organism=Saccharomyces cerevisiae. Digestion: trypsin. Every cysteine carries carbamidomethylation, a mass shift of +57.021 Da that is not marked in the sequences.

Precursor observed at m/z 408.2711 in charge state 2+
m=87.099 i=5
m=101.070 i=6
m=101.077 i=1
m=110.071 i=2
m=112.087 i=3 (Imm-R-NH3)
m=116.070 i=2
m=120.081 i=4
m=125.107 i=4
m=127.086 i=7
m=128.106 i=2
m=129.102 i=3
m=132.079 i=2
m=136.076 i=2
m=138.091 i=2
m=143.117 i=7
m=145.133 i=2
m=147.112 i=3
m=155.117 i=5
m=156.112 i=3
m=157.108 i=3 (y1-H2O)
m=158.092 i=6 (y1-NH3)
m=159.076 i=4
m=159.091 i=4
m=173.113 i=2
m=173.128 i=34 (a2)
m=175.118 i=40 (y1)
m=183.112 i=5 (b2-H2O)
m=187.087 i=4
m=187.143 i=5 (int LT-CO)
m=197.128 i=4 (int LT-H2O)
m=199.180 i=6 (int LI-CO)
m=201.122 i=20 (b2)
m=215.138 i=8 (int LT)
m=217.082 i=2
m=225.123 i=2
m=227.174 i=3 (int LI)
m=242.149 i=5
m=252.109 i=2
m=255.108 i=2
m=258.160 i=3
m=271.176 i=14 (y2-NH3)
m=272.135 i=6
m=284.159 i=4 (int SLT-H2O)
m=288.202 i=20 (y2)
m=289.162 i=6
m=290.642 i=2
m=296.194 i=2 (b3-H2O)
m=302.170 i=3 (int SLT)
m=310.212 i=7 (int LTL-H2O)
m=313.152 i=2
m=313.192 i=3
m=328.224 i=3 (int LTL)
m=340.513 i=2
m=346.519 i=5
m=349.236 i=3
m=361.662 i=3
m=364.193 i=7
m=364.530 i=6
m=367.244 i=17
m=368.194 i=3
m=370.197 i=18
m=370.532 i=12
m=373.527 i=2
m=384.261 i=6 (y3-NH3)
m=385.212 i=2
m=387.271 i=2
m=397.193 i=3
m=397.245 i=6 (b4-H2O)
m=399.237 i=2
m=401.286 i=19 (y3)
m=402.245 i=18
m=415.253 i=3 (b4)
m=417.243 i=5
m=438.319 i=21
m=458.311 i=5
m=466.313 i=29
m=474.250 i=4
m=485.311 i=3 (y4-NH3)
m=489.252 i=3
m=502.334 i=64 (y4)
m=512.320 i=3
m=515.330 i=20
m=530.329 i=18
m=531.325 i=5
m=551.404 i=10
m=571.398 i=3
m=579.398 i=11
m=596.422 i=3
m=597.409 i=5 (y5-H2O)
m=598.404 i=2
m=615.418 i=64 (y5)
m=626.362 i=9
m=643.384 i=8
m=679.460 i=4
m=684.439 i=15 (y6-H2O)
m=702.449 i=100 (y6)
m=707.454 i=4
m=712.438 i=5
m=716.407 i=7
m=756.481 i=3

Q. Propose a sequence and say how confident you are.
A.
1. LSLTLIR (0.99)

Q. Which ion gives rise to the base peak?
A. At m/z 702.449 the ion is y6, which denotes the last 6 residues (SLTLIR), charge 1+.

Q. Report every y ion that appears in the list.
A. y1, y2, y3, y4, y5 and y6.

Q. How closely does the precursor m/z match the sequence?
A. theoretical_mz=408.2711; error=0.0 ppm.